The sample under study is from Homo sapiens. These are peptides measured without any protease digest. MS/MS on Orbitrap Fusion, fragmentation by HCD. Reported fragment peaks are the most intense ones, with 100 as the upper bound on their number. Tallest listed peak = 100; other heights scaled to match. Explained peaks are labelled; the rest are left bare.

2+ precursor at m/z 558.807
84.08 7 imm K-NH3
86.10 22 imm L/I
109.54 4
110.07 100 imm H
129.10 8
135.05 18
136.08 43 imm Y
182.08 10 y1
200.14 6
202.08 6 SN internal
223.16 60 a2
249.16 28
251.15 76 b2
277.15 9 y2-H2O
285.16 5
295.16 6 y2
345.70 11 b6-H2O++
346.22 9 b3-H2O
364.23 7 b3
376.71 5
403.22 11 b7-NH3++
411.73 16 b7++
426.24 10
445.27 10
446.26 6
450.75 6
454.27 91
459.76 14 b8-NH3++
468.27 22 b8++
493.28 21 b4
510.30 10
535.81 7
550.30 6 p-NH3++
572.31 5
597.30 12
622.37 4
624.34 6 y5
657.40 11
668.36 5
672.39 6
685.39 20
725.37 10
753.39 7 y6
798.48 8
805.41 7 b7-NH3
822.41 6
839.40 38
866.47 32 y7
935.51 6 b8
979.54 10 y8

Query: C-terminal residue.
Tyrosine (Y).

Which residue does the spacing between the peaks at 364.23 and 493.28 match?
The match is glutamate (E): gap 129.05, residue mass 129.04.

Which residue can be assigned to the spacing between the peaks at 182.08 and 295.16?
A difference of 113.08 is observed; it matches leucine or isoleucine (L/I), residue mass 113.08.

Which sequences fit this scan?
HLLEKSNIY - near certain